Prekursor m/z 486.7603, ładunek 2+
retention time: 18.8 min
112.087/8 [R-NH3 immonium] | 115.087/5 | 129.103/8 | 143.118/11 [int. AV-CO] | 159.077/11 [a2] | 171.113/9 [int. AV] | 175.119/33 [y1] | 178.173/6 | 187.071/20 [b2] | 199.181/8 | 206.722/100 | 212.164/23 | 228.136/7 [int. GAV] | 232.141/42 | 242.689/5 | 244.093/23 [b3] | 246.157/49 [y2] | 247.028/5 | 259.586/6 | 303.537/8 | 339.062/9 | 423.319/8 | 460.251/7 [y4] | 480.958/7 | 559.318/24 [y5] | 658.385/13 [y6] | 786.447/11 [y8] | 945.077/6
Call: GEGAVVVDAR
Certainty: 99%
Chemical formula: C40H69N13O15 | Calculated mass: 971.5036 Da | Precursor mass error: +2.5 ppm | Cleavages seen: 7 of 9

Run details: Organism of origin: Pyrococcus furiosus. The sample: material: His-tag affinity eluate from cell lysate; genotype: His-tagged rpoD (RNA polymerase subunit D); treatment: pulldown bait: His-tagged RNA polymerase; time: 12 hours growth; medium: half-strength SME with yeast extract, peptone, pyruvate; setting: 95 °C, anaerobic. Digestion: trypsin. Acquisition instrument: Q Exactive HF.